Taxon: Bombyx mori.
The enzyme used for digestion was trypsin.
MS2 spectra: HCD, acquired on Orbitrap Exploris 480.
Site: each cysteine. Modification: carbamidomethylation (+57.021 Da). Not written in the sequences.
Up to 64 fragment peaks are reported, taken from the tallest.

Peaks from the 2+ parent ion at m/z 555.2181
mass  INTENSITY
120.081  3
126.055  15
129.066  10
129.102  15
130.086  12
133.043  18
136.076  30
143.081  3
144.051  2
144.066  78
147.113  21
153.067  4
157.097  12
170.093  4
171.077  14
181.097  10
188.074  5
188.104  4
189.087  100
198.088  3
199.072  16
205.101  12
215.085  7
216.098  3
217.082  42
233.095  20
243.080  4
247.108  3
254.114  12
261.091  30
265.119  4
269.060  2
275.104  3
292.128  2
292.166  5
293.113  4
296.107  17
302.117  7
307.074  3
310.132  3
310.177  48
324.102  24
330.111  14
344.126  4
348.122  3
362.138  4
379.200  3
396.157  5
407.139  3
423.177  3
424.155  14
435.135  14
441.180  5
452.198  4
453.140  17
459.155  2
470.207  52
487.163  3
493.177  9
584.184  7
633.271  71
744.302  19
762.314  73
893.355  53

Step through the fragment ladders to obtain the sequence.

In neutral form, the 2+ precursor at m/z 555.2181 has a mass of 1108.422 Da.

With water plus a proton (19.018) as the starting point, the y ladder from the C-terminus reads:
y1 147.113: +128.095 = K
y2 310.177: +163.064 = Y
y3 470.207: +160.030 = C(+57.02)
y4 633.271: +163.064 = Y
y5 762.314: +129.043 = E
y6 893.355: +131.041 = M
From: last y ion; to: whole peptide (MH+); difference: 216.07 = possibly D + T, or E + S

The b-ion series, read from the N-terminus, with a start of 1.007 (one proton):
b2 217.082: +216.075 = possibly D + T, or E + S
b3 348.122: +131.040 = M

The steps fix [gap 216.075]MEYCYK, where a mass stands for residues that they leave open.

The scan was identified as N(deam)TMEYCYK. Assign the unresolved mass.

The gap of 216.075 is N(deam)T, calculated 216.075.
The whole peptide comes to 1108.421 Da, against 1108.422 measured.

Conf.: 99%
Assignments: y1 147.113 | y2 310.177 | y3 470.207 | y4 633.271 | y5 762.314 | y6 893.355 | b2 217.082 | b3 348.122 | y1-H2O 129.102 | y1-NH3 130.086 | y2-H2O 292.166 | y3-H2O 452.198 | y5-H2O 744.302 | b2-H2O 199.072 | b3-H2O 330.111 | b4-H2O 459.155 | a2 189.087 | int TM-CO 205.101 | int TM-H2O 215.085 | int TM 233.095 | int ME-H2O 243.080 | int ME 261.091 | int EY-CO 265.119 | int EY-H2O 275.104 | int EY 293.113 | int YC-CO 296.107 | int YC 324.102 | int TME-H2O 344.126 | int TME 362.138 | int MEY 424.155 | int YCY 487.163 | int MEYC 584.184 | imm C(cam) 133.043 | imm Y 136.076